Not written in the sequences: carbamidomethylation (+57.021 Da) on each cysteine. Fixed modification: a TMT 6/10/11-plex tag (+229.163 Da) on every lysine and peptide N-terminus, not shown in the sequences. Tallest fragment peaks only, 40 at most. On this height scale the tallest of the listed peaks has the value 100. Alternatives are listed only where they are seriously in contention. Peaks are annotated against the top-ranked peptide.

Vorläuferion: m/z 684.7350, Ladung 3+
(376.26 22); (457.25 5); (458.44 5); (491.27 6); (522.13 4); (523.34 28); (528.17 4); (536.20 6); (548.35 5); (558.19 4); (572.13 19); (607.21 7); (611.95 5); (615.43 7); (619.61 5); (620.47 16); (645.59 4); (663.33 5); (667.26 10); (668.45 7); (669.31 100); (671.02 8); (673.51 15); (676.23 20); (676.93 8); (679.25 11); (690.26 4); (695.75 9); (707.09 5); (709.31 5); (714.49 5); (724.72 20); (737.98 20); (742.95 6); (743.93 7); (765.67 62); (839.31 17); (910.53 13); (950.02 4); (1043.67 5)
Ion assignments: y_1 (376.26) | b_7^2 (458.44) | y_2 (523.34) | b_9^2 (572.13) | b_10^2 (615.43) | a_5 (673.51) | y_9^2 (676.23) | y_3 (709.31) | b_12^2 (765.67) | b_13^2 (839.31) | y_5 (910.53) | b_8 (1043.67)
Candidate sequences:
- ITGLSLTQVSNWFK - leaning
- LTGLSLTQVSNWFK - doubtful
Mass alone cannot separate the I and L versions.
Precursor neutral mass: 2051.183 Da

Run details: This sample is of Homo sapiens origin. The proteins had been digested by trypsin. Data were collected with CID fragmentation on Orbitrap Fusion Lumos. The fragment scans are low resolution (about ±0.5 m/z).